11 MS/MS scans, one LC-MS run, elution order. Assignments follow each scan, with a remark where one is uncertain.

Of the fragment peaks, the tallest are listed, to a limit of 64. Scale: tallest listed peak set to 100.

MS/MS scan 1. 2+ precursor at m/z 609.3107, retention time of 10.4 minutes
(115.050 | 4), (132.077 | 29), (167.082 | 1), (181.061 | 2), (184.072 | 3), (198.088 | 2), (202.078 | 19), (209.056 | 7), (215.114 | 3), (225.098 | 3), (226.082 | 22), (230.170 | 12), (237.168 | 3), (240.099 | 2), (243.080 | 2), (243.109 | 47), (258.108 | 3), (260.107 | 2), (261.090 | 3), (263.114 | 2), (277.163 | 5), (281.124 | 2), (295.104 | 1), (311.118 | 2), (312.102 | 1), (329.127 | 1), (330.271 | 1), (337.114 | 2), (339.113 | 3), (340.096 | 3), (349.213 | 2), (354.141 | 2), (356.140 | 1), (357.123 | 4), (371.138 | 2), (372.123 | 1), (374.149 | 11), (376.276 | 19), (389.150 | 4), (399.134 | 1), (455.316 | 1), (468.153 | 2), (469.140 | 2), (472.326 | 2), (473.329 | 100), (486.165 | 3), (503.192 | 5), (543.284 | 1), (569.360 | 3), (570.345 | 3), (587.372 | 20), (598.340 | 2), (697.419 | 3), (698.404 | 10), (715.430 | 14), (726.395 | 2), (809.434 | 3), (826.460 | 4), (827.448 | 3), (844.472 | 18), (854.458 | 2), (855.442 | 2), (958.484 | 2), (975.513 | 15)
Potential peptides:
  NQMEQNPK(+229.16)	99%
What each peak is: a2 (215.11), b2-H2O (225.10), b2-NH3 (226.08), cleaved tag (230.17), internal EQ-H2O (240.10), internal ME-H2O (243.08), b2 (243.11), internal EQ (258.11), internal QM (260.11), internal ME (261.09), b3-H2O (356.14), b3-NH3 (357.12), internal QME-H2O (371.14), b3 (374.15), y1 (376.28), internal QME (389.15), y2-H2O (455.32), y2 (473.33), b4-NH3 (486.17), b4 (503.19), y7-H2O(2+) (543.28), y3-H2O (569.36), y3-NH3 (570.35), y3 (587.37), y4-H2O (697.42), y4-NH3 (698.40), y4 (715.43), y5-H2O (826.46), y5-NH3 (827.45), y5 (844.47), y6-NH3 (958.48), y6 (975.51)

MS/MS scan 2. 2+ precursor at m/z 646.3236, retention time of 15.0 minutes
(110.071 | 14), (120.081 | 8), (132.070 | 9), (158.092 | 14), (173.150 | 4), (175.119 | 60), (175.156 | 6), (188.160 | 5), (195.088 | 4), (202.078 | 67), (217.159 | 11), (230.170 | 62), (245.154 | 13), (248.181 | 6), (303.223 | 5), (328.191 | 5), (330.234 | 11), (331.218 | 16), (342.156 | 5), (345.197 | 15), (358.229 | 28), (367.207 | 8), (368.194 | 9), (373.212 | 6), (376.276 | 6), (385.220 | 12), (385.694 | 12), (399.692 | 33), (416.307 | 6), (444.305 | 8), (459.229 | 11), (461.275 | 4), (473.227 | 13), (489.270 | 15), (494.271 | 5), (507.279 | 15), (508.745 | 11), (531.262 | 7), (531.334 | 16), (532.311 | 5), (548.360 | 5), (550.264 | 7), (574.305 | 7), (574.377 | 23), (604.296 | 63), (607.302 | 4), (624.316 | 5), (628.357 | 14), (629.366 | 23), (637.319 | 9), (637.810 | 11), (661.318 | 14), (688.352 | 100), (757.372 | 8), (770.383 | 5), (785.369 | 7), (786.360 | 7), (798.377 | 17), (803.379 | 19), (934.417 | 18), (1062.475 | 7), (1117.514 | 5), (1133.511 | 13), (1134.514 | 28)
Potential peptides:
  (+229.16)-QMN(+0.98)GHFATR	99%
What each peak is: immonium H (110.07), immonium F (120.08), y1-NH3 (158.09), y1 (175.12), internal GH (195.09), cleaved tag (230.17), a1 (330.23), internal GHF (342.16), b1 (358.23), b5(2+) (399.69), a2 (461.28), b6(2+) (473.23), b2 (489.27), y4 (494.27), b7(2+) (508.75), b8-H2O(2+) (550.26), b3 (604.30), precursor-H2O(2+) (637.32), precursor-NH3(2+) (637.81), b4 (661.32), y6 (688.35), a5 (770.38), y7-H2O (785.37), y7-NH3 (786.36), b5 (798.38), y7 (803.38), y8 (934.42)

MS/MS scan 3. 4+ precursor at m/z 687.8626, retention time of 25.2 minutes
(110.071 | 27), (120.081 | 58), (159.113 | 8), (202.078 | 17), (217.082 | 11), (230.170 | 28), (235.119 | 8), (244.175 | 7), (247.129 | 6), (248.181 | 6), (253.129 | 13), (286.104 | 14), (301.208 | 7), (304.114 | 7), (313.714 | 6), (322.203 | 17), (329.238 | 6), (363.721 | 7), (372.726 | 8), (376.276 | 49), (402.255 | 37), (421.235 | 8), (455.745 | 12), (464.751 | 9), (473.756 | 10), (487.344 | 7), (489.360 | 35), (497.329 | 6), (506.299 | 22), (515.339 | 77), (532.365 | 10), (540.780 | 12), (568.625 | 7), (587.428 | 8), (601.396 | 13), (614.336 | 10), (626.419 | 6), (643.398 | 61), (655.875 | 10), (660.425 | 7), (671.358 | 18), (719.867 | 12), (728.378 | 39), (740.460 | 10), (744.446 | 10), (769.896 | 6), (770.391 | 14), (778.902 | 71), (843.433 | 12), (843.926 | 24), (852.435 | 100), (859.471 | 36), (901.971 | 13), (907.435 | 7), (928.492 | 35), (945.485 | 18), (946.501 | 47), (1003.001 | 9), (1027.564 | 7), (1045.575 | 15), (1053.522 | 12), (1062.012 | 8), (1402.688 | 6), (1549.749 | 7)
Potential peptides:
  (+229.16)-ATIQTDSVFTNNTDRDNHLK(+229.16)	99%
Peptide ends: one end was not made by the enzyme
What each peak is: immonium H (110.07), immonium F (120.08), internal TD (217.08), cleaved tag (230.17), internal TDS-H2O (286.10), b1 (301.21), internal TDS (304.11), y3(2+) (313.71), y1 (376.28), b2 (402.26), a3 (487.34), y2 (489.36), b3-H2O (497.33), y6(2+) (506.30), b3 (515.34), y12(3+) (568.63), y8(2+) (614.34), y3 (626.42), b4 (643.40), y9(2+) (671.36), y10-NH3(2+) (719.87), y10(2+) (728.38), y4 (740.46), b5 (744.45), y11-H2O(2+) (769.90), y11-NH3(2+) (770.39), y11(2+) (778.90), y12-H2O(2+) (843.43), y12-NH3(2+) (843.93), y12(2+) (852.44), b6 (859.47), y13(2+) (901.97), b7-H2O (928.49), y14(2+) (945.49), b7 (946.50), y15(2+) (1003.00), b8-H2O (1027.56), b8 (1045.58), y16(2+) (1053.52), b17(2+) (1062.01)

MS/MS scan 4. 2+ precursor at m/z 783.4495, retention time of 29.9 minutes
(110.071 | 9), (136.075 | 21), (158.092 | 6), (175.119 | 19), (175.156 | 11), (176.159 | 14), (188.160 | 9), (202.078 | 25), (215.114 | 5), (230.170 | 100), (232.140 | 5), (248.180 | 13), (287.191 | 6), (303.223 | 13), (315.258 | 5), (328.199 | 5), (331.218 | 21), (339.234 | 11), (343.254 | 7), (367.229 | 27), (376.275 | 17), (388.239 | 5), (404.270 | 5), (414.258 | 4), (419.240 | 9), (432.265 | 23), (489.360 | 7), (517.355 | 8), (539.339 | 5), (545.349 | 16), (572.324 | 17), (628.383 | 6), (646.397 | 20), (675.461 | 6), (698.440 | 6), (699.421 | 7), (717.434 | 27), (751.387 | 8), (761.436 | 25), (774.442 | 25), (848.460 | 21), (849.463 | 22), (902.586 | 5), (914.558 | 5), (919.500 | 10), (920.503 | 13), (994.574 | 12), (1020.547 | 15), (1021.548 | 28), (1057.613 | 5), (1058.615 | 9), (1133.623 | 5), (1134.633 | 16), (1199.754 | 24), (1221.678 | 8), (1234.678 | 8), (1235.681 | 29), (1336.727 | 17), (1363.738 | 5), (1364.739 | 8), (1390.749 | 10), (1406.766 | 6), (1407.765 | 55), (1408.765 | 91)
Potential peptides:
  (+229.16)-INN(+0.98)NIEVYK(+229.16)	30%
  (+229.16)-IN(+0.98)NNIEVYK(+229.16)	10%
What each peak is (best match): immonium Y (136.08), cleaved tag (230.17), a1 (315.26), b1 (343.25), y1 (376.28), y2 (539.34), b3 (572.32), precursor-H2O(2+) (774.44), y6 (994.57)

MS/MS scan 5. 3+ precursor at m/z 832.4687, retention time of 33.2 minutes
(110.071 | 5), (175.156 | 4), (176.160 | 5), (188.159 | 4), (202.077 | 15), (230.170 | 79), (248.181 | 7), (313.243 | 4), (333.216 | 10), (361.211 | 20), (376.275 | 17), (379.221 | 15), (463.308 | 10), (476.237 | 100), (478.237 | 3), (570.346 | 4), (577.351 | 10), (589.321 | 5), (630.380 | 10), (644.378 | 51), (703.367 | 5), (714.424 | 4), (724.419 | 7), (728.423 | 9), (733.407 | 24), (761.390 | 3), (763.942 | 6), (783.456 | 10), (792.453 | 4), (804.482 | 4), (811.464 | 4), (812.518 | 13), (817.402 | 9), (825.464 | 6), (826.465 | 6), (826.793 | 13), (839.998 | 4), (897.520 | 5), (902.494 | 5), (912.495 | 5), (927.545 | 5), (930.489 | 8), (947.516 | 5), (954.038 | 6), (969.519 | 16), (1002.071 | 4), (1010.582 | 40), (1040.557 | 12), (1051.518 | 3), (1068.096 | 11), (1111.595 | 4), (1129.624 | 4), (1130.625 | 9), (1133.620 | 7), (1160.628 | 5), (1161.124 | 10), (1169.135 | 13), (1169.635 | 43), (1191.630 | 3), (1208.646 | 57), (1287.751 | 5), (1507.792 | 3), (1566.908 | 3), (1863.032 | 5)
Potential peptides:
  (+229.16)-MN(+0.98)LNNIK(+229.16)PAAGSTFNSK(+229.16)	99%
What each peak is: cleaved tag (230.17), a1 (333.22), b1 (361.21), y1 (376.28), y2 (463.31), b2 (476.24), y3 (577.35), b3 (589.32), b7(2+) (644.38), b4 (703.37), y4 (724.42), b9(2+) (728.42), b10(2+) (763.94), y11(2+) (783.46), b11(2+) (792.45), b5 (817.40), y5 (825.46), precursor-H2O(3+) (826.47), precursor-NH3(3+) (826.79), y12(2+) (840.00), a6 (902.49), y6 (912.50), b6 (930.49), y14(2+) (954.04), y7 (969.52), y15-NH3(2+) (1002.07), y15(2+) (1010.58), y8 (1040.56), y16(2+) (1068.10), y9 (1111.60), y10-NH3 (1191.63), y10 (1208.65), b7 (1287.75)

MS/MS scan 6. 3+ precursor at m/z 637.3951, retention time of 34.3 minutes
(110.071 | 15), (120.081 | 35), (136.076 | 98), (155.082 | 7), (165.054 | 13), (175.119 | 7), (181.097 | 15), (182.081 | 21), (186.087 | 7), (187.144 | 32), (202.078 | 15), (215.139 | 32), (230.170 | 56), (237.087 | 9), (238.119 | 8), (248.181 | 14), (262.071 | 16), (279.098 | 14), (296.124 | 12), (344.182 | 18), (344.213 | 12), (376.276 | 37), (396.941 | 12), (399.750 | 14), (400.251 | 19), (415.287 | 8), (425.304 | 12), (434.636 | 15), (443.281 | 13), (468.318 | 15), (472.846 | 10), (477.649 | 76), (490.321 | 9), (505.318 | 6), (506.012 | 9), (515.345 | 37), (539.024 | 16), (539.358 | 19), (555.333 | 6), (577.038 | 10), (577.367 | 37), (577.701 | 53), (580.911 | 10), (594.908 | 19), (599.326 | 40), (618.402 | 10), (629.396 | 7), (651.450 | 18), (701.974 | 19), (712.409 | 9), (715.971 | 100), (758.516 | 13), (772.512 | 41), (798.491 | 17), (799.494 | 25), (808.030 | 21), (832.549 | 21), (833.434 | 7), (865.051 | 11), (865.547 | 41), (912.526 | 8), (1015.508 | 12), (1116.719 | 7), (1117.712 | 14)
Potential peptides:
  (+229.16)-K(+229.16)K(+229.16)PFIELANY	99%
Peptide ends: one end was not made by the enzyme
What each peak is: immonium F (120.08), immonium Y (136.08), y1 (182.08), cleaved tag (230.17), y2-NH3 (279.10), y2 (296.12), b2(2+) (472.85), b4(2+) (594.91), b5(2+) (651.45), b6(2+) (715.97), b7(2+) (772.51), b8(2+) (808.03), b9(2+) (865.05)

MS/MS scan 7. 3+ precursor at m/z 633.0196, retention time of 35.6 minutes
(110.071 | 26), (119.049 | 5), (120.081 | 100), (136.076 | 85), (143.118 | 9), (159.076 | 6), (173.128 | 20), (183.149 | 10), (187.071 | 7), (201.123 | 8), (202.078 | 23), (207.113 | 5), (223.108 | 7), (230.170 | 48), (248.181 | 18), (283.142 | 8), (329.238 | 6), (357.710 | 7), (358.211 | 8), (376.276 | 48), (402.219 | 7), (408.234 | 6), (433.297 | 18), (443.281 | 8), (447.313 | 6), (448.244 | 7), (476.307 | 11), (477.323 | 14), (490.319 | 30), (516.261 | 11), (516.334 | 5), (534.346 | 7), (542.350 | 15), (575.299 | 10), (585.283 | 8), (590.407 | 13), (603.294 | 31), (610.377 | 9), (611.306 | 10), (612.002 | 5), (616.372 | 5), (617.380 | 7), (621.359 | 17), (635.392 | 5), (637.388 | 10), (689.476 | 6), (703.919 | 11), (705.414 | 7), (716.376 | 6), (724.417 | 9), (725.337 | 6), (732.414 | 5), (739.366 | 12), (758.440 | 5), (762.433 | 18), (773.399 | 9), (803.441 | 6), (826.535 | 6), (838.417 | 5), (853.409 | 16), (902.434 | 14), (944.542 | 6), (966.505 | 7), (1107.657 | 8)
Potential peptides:
  (+229.16)-VFPGQGSQFVGMGK(+229.16)	75%
What each peak is: immonium F (120.08), cleaved tag (230.17), internal PGQ (283.14), b1 (329.24), y1 (376.28), y2 (433.30), b2 (476.31), y4 (621.36), b5 (758.44)

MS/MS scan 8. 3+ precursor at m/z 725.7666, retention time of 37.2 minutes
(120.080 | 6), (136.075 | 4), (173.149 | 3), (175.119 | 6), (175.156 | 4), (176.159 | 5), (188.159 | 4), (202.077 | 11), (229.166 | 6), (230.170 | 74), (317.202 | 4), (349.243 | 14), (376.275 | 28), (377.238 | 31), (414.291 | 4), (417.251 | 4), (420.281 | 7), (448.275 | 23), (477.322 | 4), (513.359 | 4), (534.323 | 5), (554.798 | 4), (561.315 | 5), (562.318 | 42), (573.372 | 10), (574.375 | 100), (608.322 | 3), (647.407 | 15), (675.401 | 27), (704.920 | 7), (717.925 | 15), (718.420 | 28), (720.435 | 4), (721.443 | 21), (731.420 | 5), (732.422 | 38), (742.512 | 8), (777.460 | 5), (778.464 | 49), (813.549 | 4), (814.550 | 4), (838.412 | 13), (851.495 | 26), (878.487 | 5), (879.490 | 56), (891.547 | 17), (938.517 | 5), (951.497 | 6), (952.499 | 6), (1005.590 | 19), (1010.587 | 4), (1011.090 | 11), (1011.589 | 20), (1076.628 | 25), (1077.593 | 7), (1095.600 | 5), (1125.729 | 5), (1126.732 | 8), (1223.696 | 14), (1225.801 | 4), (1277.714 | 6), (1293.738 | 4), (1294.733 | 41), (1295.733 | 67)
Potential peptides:
  (+229.16)-SYQTEIVGAALAPLK(+229.16)R	70%
What each peak is: immonium Y (136.08), y1 (175.12), cleaved tag (230.17), b1 (317.20), b3 (608.32), y4 (742.51), y5 (813.55), y5+i (814.55), b5 (838.41), b6 (951.50), b6+i (952.50), y9 (1125.73)

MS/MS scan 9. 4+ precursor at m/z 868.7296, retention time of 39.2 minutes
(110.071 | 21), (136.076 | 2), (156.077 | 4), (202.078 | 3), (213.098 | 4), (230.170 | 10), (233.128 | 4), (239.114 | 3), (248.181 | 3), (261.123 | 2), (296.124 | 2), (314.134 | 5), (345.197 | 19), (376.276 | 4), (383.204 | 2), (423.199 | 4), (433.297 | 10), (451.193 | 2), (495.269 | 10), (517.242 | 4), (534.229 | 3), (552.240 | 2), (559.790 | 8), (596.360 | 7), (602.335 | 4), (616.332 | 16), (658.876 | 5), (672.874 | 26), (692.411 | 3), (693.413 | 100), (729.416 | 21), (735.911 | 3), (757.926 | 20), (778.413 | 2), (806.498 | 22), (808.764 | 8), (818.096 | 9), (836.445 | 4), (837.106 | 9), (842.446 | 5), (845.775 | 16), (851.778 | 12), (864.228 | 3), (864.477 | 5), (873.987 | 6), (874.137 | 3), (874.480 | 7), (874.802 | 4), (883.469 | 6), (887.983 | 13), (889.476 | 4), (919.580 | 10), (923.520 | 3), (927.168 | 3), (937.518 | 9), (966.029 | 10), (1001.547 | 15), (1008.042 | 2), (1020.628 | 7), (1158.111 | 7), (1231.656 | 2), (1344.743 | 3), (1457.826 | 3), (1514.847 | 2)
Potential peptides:
  (+229.16)-N(+0.98)GDK(+229.16)DELILGPYVGAPTDHTIIPYGK(+229.16)	99%
What each peak is: immonium H (110.07), immonium Y (136.08), cleaved tag (230.17), internal PY-CO (233.13), internal HT (239.11), internal PY (261.12), internal PTD-H2O (296.12), internal PTD (314.13), b1 (345.20), y1 (376.28), y2 (433.30), internal PTDH (451.19), b5(2+) (495.27), b3 (517.24), internal PTDHT (552.24), b6(2+) (559.79), y3 (596.36), internal K(+229.16)DE (602.34), b7(2+) (616.33), b8(2+) (672.87), y4 (693.41), b9(2+) (729.42), y11(2+) (735.91), b10(2+) (757.93), y5 (806.50), b19(3+) (818.10), b20(3+) (851.78), precursor-H2O(4+) (864.23), precursor-NH3(4+) (864.48), b12(2+) (887.98), b21(3+) (889.48), y6 (919.58), b22(3+) (927.17), b13(2+) (937.52), b14(2+) (966.03), b15(2+) (1001.55), y17(2+) (1008.04), y7 (1020.63), b18(2+) (1158.11), b7 (1231.66), b8 (1344.74), b9 (1457.83), b10 (1514.85)

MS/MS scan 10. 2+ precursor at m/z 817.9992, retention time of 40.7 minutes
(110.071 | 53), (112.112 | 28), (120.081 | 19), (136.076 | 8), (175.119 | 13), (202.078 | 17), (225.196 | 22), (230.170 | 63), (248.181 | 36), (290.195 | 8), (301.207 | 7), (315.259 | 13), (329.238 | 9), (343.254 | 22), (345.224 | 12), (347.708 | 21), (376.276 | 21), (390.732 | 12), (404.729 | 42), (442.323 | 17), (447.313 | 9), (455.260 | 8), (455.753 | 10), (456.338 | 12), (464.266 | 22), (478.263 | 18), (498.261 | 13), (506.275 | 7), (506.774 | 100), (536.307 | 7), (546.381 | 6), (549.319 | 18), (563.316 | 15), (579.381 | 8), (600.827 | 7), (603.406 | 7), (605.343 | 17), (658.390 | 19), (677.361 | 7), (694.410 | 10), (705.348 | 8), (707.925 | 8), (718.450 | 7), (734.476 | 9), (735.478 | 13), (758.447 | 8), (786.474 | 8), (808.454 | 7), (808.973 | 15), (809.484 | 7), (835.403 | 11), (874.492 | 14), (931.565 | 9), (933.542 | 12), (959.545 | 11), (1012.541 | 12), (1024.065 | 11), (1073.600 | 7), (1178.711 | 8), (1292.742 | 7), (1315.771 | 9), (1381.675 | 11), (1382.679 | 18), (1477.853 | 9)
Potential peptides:
  (+229.16)-IFDVANSIVAK(+229.16)	75%
What each peak is: immonium F (120.08), cleaved tag (230.17), a1 (315.26), b1 (343.25), y1 (376.28), y2 (447.31), y3 (546.38), b3 (605.34), precursor-NH3(2+) (809.48), y10 (1292.74)

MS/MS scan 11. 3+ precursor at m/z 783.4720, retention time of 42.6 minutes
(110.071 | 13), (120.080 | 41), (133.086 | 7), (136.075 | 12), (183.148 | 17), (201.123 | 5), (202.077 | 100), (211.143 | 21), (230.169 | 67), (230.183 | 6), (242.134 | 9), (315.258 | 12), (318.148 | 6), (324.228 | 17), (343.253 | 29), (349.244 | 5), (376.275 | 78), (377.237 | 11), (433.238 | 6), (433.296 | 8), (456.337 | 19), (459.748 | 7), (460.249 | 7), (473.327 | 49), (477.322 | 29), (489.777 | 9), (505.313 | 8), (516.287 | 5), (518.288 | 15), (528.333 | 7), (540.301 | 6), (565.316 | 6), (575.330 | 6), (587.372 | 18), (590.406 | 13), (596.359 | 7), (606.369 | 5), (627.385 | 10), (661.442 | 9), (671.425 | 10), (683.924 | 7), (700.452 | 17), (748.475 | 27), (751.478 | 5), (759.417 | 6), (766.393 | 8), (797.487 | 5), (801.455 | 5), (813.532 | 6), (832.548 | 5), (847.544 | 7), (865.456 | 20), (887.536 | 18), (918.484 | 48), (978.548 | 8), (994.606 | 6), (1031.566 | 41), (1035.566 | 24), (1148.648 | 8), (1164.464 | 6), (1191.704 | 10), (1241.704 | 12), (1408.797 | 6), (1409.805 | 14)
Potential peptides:
  (+229.16)-IGQFQDIPILFVSALTK(+229.16)	99%
What each peak is: immonium F (120.08), cleaved tag (230.17), a1 (315.26), internal IPI (324.23), b1 (343.25), y1 (376.28), y2 (477.32), b3 (528.33), y3 (590.41), y4 (661.44), y5 (748.48), y6 (847.54), b6 (918.48), y7 (994.61), b7 (1031.57), b9 (1241.70)

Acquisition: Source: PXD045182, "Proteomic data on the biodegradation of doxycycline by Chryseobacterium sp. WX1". Species sampled: Chryseobacterium sp. P567. Sample details: strain: WX1; material: cells; time: 24 h; medium: doxycycline degradation medium. Proteins were subjected to digestion with trypsin. Data were collected with HCD fragmentation on Orbitrap Exploris 480.